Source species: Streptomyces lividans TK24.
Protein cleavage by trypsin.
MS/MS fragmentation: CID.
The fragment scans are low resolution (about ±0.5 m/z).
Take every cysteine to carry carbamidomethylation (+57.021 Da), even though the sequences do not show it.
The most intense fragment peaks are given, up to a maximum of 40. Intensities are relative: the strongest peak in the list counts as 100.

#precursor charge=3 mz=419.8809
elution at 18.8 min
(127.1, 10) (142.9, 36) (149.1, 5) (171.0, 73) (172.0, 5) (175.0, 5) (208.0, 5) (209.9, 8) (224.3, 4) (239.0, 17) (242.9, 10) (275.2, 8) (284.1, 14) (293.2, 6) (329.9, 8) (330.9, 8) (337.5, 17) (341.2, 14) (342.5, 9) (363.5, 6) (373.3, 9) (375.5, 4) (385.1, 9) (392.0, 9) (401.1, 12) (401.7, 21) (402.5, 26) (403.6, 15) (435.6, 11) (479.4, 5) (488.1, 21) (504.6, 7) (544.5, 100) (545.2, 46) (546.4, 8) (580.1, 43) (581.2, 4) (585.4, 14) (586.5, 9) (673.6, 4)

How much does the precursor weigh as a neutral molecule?
Using (m/z − 1.00728) × 3, the mass is 1256.621 Da.

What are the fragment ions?
175.0 y1+ | 673.6 y5+ | 337.5 y5++ | 488.1 y8++ | 544.5 y9++ | 580.1 y10++ | 171.0 b2+ | 284.1 b3+ | 585.4 b6+ | 293.2 b6++ | 142.9 a2+ or b3++

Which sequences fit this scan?
VALEGDTHM[+15.9949]LR [95%]

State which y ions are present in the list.
y1, y5, y8, y9 and y10.

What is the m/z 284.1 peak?
m/z 284.1 represents b3+, namely the first 3 residues (VAL), charge 1+.

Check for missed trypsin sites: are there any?
No site was missed.

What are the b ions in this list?
b2, b3 and b6.